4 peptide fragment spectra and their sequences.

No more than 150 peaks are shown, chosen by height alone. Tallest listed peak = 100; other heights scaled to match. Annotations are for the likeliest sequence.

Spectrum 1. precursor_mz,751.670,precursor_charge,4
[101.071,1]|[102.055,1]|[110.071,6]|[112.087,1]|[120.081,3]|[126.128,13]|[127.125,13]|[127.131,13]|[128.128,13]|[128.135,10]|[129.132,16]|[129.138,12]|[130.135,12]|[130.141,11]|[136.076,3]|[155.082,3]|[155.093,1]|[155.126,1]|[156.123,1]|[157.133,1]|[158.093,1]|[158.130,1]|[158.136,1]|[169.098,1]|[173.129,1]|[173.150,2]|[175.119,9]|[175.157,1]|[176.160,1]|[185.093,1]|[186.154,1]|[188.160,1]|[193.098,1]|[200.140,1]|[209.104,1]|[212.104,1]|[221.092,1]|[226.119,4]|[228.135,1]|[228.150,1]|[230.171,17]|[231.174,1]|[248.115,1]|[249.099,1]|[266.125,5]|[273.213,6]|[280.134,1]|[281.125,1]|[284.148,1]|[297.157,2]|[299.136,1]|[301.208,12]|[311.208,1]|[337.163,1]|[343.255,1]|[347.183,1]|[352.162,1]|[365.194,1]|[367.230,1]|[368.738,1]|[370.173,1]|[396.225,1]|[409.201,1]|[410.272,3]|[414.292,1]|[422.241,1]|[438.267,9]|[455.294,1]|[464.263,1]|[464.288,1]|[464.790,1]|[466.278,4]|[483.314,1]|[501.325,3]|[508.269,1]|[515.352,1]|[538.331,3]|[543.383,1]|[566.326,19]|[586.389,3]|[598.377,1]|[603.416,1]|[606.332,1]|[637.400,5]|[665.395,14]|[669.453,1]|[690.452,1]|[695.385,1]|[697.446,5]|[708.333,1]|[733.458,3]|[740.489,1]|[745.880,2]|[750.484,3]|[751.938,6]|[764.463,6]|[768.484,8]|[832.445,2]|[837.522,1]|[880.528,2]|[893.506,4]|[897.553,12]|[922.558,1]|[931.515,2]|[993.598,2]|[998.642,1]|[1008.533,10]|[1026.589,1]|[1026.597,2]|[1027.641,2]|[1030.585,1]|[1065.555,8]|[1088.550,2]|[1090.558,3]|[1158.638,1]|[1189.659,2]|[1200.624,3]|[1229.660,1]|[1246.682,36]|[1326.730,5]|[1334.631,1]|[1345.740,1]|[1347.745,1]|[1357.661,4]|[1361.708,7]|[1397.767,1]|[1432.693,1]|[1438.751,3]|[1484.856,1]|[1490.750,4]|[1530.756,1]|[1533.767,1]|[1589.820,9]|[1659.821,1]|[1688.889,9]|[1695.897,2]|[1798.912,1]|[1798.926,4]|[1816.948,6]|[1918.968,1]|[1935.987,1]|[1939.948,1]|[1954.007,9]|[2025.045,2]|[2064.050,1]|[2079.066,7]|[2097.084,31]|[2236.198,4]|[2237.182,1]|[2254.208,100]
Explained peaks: [(175.119, "y1 +R"), (466.278, "y4 +PPP"), (695.385, "y6 +TQ"), (832.445, "y7 +H"), (931.515, "y8 +V"), (1030.585, "y9 +V"), (1158.638, "y10 +Q"), (1326.730, "y12 +PA"), (1397.767, "y13 +A"), (1695.897, "y17"), (2236.198, "y23"), (343.255, "b1 +(+229.16)-L"), (414.292, "b2 +A"), (501.325, "b3 +S"), (598.377, "b4 +P"), (697.446, "b5 +V"), (768.484, "b6 +A"), (922.558, "b8 +PG"), (993.598, "b9 +A"), (158.093, "y1-NH3"), (606.332, "y11-H2O++"), (483.314, "b3-H2O"), (669.453, "a5"), (740.489, "a6"), (101.071, "Q immonium"), (110.071, "H immonium"), (112.087, "R-NH3 immonium"), (230.171, "tag ion"), (126.128, "tag reporter"), (127.125, "tag reporter"), (127.131, "tag reporter"), (128.128, "tag reporter"), (128.135, "tag reporter"), (129.132, "tag reporter"), (129.138, "tag reporter"), (130.135, "tag reporter"), (130.141, "tag reporter"), (231.174, "tag ion 13C")]
Assignment: (+229.16)-LASPVAPGALTTPGGSAPAQVVHTQPPPR [0.90]
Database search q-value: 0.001 | Taxon: Homo sapiens

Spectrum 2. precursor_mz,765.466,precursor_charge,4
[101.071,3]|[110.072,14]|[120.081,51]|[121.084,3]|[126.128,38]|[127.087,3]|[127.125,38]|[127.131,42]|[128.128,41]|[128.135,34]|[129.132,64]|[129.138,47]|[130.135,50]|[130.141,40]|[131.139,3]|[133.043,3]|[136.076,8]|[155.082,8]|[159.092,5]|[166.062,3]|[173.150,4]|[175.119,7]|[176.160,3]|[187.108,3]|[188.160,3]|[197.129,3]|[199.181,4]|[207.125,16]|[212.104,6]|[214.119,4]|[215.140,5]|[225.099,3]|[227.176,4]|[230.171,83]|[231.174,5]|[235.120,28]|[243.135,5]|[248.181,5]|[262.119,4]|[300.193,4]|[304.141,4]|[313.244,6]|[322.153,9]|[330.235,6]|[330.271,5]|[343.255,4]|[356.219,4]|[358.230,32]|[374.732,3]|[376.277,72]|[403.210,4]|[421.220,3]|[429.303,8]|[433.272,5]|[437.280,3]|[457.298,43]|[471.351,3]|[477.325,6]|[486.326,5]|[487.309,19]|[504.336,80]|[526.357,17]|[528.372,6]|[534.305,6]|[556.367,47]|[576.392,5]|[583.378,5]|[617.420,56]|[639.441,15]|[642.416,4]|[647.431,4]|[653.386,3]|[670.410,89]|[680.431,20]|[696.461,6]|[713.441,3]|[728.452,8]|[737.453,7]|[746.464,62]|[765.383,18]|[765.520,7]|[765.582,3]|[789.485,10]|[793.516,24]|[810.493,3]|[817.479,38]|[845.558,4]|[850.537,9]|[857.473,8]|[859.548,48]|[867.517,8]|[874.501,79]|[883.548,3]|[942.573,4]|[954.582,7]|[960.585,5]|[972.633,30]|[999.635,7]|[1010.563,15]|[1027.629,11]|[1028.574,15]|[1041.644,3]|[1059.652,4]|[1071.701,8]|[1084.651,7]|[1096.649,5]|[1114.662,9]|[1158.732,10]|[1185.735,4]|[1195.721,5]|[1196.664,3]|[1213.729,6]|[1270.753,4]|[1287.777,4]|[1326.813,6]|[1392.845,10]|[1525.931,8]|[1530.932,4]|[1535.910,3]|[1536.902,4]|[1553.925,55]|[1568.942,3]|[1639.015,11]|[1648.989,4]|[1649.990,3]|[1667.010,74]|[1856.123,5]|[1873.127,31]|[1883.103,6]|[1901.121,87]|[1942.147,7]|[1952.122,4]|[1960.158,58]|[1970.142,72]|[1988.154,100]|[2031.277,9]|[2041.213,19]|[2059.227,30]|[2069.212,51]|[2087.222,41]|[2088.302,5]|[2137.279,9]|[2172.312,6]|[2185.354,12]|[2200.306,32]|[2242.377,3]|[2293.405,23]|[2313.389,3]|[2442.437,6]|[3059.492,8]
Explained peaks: [(376.277, "y1 +K(+229.16)"), (504.336, "y2 +Q"), (617.420, "y3 +I"), (746.464, "y4 +E"), (859.548, "y5 +L"), (972.633, "y6 +L"), (1071.701, "y7 +V"), (1158.732, "y8 +S"), (1392.845, "y10 +PH"), (2031.277, "y14"), (2088.302, "y15 +G"), (2185.354, "y16 +P"), (2242.377, "y17 +G"), (358.230, "b1 +(+229.16)-Q"), (457.298, "b2 +V"), (556.367, "b3 +V"), (670.410, "b4 +N"), (817.479, "b5 +F"), (874.501, "b6 +G"), (1028.574, "b8 +PG"), (1196.664, "b10 +PA"), (1553.925, "b11 +K(+229.16)"), (1667.010, "b12 +L"), (1901.121, "b14 +PH"), (1988.154, "b15 +S"), (2087.222, "b16 +V"), (2200.306, "b17 +L"), (2313.389, "b18 +L"), (2442.437, "b19 +E"), (486.326, "y2-H2O"), (487.309, "y2-NH3"), (728.452, "y4-H2O"), (653.386, "b4-NH3"), (857.473, "b6-NH3"), (1010.563, "b8-H2O"), (1535.910, "b11-H2O"), (1536.902, "b11-NH3"), (1648.989, "b12-H2O"), (1883.103, "b14-H2O"), (1970.142, "b15-H2O"), (2069.212, "b16-H2O"), (330.235, "a1"), (429.303, "a2"), (528.372, "a3"), (642.416, "a4"), (789.485, "a5"), (1525.931, "a11"), (1639.015, "a12"), (1873.127, "a14"), (1960.158, "a15"), (2059.227, "a16"), (2172.312, "a17"), (127.087, "internal GP-CO"), (155.082, "internal GP"), (187.108, "internal SV"), (199.181, "internal LL-CO"), (207.125, "internal PH-CO"), (212.104, "internal GPG"), (214.119, "internal VN"), (215.140, "internal LE-CO"), (225.099, "internal HS"), (227.176, "internal LL"), (235.120, "internal PH"), (243.135, "internal LE"), (262.119, "internal NF"), (300.193, "internal SVL"), (304.141, "internal PHS-H2O"), (322.153, "internal PHS"), (356.219, "internal LLE"), (421.220, "internal PHSV"), (471.351, "internal K(+229.16)L"), (526.357, "internal PAK(+229.16)"), (534.305, "internal PHSVL"), (583.378, "internal GPAK(+229.16)"), (639.441, "internal PAK(+229.16)L"), (680.431, "internal PGPAK(+229.16)"), (793.516, "internal PGPAK(+229.16)L"), (101.071, "Q immonium"), (110.072, "H immonium"), (120.081, "F immonium"), (230.171, "tag ion"), (126.128, "tag reporter"), (127.125, "tag reporter"), (127.131, "tag reporter"), (128.128, "tag reporter"), (128.135, "tag reporter"), (129.132, "tag reporter"), (129.138, "tag reporter"), (130.135, "tag reporter"), (130.141, "tag reporter"), (131.139, "tag reporter"), (121.084, "F immonium 13C"), (231.174, "tag ion 13C"), (1649.990, "b12-H2O 13C")]
Assignment: (+229.16)-QVVNFGPGPAK(+229.16)LPHSVLLEIQK(+229.16) [0.99]
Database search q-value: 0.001 | Taxon: Homo sapiens

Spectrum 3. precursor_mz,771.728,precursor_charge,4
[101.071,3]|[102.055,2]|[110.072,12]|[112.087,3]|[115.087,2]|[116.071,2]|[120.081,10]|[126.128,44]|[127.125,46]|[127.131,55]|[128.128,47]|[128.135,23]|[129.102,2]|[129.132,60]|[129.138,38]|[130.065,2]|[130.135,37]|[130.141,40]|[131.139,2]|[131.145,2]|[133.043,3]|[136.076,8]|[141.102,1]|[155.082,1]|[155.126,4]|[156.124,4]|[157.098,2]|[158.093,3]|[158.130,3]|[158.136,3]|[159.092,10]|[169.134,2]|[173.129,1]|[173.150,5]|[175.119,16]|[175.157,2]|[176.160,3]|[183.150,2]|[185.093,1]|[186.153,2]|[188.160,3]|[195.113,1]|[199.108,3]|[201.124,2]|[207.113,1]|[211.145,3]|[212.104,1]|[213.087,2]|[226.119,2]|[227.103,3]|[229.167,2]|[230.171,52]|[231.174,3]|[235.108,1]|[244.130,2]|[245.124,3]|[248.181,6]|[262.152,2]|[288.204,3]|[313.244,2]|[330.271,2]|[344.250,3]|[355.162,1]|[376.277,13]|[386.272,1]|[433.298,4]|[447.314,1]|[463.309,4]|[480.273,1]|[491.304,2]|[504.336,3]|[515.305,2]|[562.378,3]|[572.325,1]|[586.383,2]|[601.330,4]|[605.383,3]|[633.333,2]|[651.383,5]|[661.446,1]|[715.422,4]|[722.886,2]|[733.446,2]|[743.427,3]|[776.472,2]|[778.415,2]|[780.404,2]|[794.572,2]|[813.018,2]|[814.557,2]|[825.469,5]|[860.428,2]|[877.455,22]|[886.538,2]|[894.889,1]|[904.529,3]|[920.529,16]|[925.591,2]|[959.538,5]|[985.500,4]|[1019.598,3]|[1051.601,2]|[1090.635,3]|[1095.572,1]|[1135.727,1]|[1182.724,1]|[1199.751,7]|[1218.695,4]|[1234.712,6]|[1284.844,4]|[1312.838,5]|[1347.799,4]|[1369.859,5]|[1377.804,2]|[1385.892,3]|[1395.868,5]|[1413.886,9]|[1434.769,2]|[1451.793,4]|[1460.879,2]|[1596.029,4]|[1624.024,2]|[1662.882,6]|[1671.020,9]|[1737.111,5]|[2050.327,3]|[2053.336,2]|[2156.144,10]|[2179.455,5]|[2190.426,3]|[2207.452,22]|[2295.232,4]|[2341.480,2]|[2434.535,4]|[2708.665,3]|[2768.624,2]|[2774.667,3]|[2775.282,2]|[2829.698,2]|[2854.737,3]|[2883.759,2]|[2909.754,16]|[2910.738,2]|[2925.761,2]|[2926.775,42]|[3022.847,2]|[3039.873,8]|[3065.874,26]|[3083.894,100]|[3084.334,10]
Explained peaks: [(175.119, "y1 +R"), (262.152, "y2 +S"), (633.333, "y6"), (780.404, "y7 +F"), (877.455, "y8 +P"), (1234.712, "y9 +K(+229.16)"), (1347.799, "y10 +L"), (1460.879, "y11 +I"), (1671.020, "y13 +PL"), (886.538, "y14++ +T"), (2341.480, "y17 +VK(+229.16)L"), (386.272, "b1 +(+229.16)-R"), (743.427, "b4 +EVE"), (1199.751, "b6 +VK(+229.16)"), (1312.838, "b7 +L"), (1413.886, "b8 +T"), (1624.024, "b10 +PL"), (1737.111, "b11 +I"), (2207.452, "b13 +LK(+229.16)"), (158.093, "y1-NH3"), (245.124, "y2-NH3"), (860.428, "y8-NH3"), (825.469, "b5-NH3"), (1182.724, "b6-NH3"), (1395.868, "b8-H2O"), (2190.426, "b13-NH3"), (2434.535, "b15-NH3"), (586.383, "a3"), (1284.844, "a7"), (1385.892, "a8"), (1596.029, "a10"), (2179.455, "a13"), (3083.894, "prec"), (794.572, "internal PLILK(+229.16)"), (102.055, "E immonium"), (112.087, "R-NH3 immonium"), (120.081, "F immonium"), (230.171, "tag ion"), (126.128, "tag reporter"), (127.125, "tag reporter"), (127.131, "tag reporter"), (128.128, "tag reporter"), (128.135, "tag reporter"), (129.132, "tag reporter"), (129.138, "tag reporter"), (130.135, "tag reporter"), (130.141, "tag reporter"), (131.139, "tag reporter"), (131.145, "tag reporter"), (231.174, "tag ion 13C")]
Assignment: (+229.16)-REVEVK(+229.16)LTPLILK(+229.16)PFGNSISR [0.99]
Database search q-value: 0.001 | Taxon: Homo sapiens

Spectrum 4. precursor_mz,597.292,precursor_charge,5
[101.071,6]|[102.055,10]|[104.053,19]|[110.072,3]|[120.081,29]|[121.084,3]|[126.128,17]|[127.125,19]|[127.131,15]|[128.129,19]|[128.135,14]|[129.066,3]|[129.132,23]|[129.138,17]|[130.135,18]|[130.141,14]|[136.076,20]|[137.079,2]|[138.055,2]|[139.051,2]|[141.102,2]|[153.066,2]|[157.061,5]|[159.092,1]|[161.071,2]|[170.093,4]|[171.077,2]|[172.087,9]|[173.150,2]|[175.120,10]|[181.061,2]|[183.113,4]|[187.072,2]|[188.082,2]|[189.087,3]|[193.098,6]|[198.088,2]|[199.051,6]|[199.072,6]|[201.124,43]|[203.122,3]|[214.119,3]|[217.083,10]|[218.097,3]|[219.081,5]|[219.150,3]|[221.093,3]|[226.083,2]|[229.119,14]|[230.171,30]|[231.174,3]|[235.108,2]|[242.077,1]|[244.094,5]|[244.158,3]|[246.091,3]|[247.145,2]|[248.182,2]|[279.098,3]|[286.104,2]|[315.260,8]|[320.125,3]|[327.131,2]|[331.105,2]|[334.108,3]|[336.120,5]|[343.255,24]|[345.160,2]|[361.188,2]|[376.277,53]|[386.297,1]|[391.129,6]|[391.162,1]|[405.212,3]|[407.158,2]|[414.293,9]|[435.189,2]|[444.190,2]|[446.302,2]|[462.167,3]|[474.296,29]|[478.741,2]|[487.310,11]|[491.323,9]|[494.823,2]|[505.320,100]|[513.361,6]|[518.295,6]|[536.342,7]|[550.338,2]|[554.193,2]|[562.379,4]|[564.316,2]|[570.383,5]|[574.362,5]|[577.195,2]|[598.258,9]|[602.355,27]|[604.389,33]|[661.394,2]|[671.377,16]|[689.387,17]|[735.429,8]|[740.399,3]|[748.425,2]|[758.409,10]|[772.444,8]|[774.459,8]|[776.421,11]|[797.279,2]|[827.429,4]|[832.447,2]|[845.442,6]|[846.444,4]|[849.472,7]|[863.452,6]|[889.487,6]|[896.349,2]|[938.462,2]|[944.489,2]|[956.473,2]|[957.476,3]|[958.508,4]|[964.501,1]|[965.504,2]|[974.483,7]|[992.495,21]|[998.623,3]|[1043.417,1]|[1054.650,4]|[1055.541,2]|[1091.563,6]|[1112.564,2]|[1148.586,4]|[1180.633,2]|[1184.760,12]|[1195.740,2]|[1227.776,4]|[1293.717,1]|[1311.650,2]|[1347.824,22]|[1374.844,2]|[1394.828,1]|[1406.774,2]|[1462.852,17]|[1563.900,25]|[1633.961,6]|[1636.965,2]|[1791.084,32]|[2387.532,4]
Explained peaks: [(376.277, "y1 +K(+229.16)"), (505.320, "y2 +E"), (604.389, "y3 +V"), (735.429, "y4 +M"), (849.472, "y5 +N"), (343.255, "b1 +(+229.16)-I"), (474.296, "b2 +M"), (602.355, "b3 +Q"), (689.387, "b4 +S"), (776.421, "b5 +S"), (863.452, "b6 +S"), (992.495, "b7 +E"), (1091.563, "b8 +V"), (1148.586, "b9 +G"), (1311.650, "b10 +Y"), (487.310, "y2-H2O"), (244.158, "y2-H2O++"), (832.447, "y5-NH3"), (671.377, "b4-H2O"), (758.409, "b5-H2O"), (845.442, "b6-H2O"), (974.483, "b7-H2O"), (315.260, "a1"), (446.302, "a2"), (574.362, "a3"), (661.394, "a4"), (748.425, "a5"), (964.501, "a7"), (129.066, "internal AG"), (187.072, "internal DA"), (189.087, "internal SE-CO"), (193.098, "internal GY-CO"), (199.072, "internal SE-H2O"), (201.124, "internal EV-CO"), (214.119, "internal VN"), (217.083, "internal SE"), (218.097, "internal NM-CO"), (219.081, "internal AM(+15.99)"), (219.150, "internal FV-CO"), (221.093, "internal GY"), (229.119, "internal EV"), (244.094, "internal AGD"), (246.091, "internal NM"), (247.145, "internal FV"), (279.098, "internal YD"), (320.125, "internal GDF"), (334.108, "internal DAM(+15.99)"), (336.120, "internal GYD"), (345.160, "internal VNM"), (361.188, "internal FVN"), (391.129, "internal M(+15.99)AGD"), (391.162, "internal AGDF"), (407.158, "internal GYDA"), (435.189, "internal VGYD"), (101.071, "Q immonium"), (102.055, "E immonium"), (104.053, "M immonium"), (120.081, "F immonium"), (136.076, "Y immonium"), (230.171, "tag ion"), (126.128, "tag reporter"), (127.125, "tag reporter"), (127.131, "tag reporter"), (128.129, "tag reporter"), (128.135, "tag reporter"), (129.132, "tag reporter"), (129.138, "tag reporter"), (130.135, "tag reporter"), (130.141, "tag reporter"), (121.084, "F immonium 13C"), (137.079, "Y immonium 13C"), (231.174, "tag ion 13C"), (846.444, "b6-H2O 13C")]
Assignment: (+229.16)-IMQSSSEVGYDAM(+15.99)AGDFVNMVEK(+229.16) [0.99]
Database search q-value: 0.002 | Taxon: Homo sapiens

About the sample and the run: The sample was taken from Homo sapiens. Cleaved with trypsin. Instrument for these spectra: Q Exactive HF-X. Peaks come from MaxQuant's processed lists, in which most multiply charged fragments are given as 1+.